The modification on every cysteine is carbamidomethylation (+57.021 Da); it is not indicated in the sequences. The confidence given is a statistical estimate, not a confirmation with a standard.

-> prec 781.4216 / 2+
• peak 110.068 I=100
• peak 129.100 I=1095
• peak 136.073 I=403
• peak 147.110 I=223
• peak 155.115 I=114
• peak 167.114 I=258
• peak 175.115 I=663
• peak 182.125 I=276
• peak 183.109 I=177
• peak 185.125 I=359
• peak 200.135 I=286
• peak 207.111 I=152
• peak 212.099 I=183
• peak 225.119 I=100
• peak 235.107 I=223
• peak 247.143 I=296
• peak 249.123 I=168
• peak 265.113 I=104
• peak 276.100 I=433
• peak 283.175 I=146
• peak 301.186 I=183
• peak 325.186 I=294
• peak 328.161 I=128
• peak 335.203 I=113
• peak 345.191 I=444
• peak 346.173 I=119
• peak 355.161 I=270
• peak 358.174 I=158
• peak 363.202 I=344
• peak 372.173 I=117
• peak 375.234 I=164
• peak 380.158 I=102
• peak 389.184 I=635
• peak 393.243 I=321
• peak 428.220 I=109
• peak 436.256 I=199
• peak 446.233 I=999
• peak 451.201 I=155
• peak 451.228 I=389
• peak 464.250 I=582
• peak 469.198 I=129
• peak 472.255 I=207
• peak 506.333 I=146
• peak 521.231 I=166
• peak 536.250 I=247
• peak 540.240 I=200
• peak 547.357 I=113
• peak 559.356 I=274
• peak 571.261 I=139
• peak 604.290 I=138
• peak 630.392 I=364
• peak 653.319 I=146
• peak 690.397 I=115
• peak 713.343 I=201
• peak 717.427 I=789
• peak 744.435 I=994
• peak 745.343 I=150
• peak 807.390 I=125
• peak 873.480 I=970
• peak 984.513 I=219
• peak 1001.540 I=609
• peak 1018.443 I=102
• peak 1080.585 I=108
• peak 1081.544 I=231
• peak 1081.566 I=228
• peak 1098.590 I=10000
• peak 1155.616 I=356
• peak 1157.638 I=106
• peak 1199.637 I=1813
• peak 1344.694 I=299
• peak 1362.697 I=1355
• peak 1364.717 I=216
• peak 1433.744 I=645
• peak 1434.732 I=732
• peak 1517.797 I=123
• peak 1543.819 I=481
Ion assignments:
m/z 375.23: y3
m/z 559.36: y5
m/z 630.39: y6
m/z 744.44: y7
m/z 873.48: y8
m/z 1001.54: y9
m/z 1098.59: y10
m/z 1199.64: y11
m/z 1362.70: y12
m/z 1433.74: y13
m/z 363.20: b3
m/z 464.25: b4
m/z 984.51: y9-NH3
m/z 1080.59: y10-H2O
m/z 1081.57: y10-NH3
m/z 1344.69: y12-H2O
m/z 345.19: b3-H2O
m/z 346.17: b3-NH3
m/z 335.20: a3
m/z 436.26: a4
m/z 207.11: internal AY-CO
m/z 235.11: internal AY
m/z 355.16: internal PQE
m/z 540.24: internal PQENA
m/z 136.07: immonium Y
Ranked matches:
  KAYTPQENALATVR - confident
Mods: none; Theoretical neutral mass: 1560.8260 Da; Mass error: +1.7 ppm; Explained intensity: 61%; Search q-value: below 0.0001; From protein: Fructose-bisphosphate aldolase (P53442); Position in protein: 242-255; Organism: Schistosoma mansoni; Precursor neutral mass: 1560.829 Da; Stretches of unproven order: L10-A11, T12-R14

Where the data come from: The specimen is from Schistosoma mansoni. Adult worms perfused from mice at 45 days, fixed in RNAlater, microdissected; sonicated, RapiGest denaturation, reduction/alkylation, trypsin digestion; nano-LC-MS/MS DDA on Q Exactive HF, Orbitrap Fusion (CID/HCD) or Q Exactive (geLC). Sample conditions: material: male head; time: adult, 45 days after mouse infection; sex: male. The protease used was trypsin.